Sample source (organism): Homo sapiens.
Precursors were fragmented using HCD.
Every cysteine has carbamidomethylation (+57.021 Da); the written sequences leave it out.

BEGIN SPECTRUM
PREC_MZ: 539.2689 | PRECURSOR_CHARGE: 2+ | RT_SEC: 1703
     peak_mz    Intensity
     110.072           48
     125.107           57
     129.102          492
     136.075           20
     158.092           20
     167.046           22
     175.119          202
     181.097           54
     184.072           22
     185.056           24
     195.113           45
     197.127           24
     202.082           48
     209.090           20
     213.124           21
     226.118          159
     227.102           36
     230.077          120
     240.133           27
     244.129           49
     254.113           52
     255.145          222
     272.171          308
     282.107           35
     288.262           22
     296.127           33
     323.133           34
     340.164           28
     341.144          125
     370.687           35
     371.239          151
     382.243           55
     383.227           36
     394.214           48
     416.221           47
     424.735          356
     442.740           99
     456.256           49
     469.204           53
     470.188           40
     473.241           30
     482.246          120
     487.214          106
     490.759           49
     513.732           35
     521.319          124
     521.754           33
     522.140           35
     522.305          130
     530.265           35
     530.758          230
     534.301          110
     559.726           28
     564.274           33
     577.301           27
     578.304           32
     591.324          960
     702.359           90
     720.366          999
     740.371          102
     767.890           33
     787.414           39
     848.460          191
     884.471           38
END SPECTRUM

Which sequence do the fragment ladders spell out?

The 2+ precursor at m/z 539.2689 corresponds to a neutral mass of 1076.523 Da.

Stepping through the y ions from the C-terminus, beginning from water plus a proton (19.018):
y1 175.119: +156.101 = R
y2 272.171: +97.052 = P
y3 371.239: +99.068 = V
y4 534.301: +163.062 = Y
y5 591.324: +57.023 = G
y6 720.366: +129.042 = E
y7 848.460: +128.094 = K
Last y ion to whole peptide (MH+): 229.07 = a gap (could be D + N, in either order)

For the b series, read from the N-terminus and start from a proton (1.007):
b2 230.077: +229.070 = a gap (could be D + N, in either order)
b4 487.214: +257.137 = a gap (could be E + K, or R + T, in either order)

What the steps support is <229.070>KEGYVPR; they leave the rest open.

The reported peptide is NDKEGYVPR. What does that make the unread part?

- ND: calculated 229.070, observed 229.070
Calculated mass 1076.525 Da; observed 1076.523 Da.

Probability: 99%
Fragment matches: {"y1": 175.119, "y2": 272.171, "y3": 371.239, "y4": 534.301, "y5": 591.324, "y6": 720.366, "y7": 848.460, "y7²⁺": 424.735, "y8²⁺": 482.246, "b2": 230.077, "b4": 487.214, "y1-NH3": 158.092, "y2-NH3": 255.145, "y6-H2O": 702.359, "y7-NH3²⁺": 416.221, "y8-H2O²⁺": 473.241, "b3-H2O": 340.164, "b3-NH3": 341.144, "b4-H2O": 469.204, "b4-NH3": 470.188, "a2": 202.082, "p-H2O²⁺": 530.265, "p-NH3²⁺": 530.758, "int(VP)": 197.127, "int(DK)": 244.129, "imm(Y)": 136.075}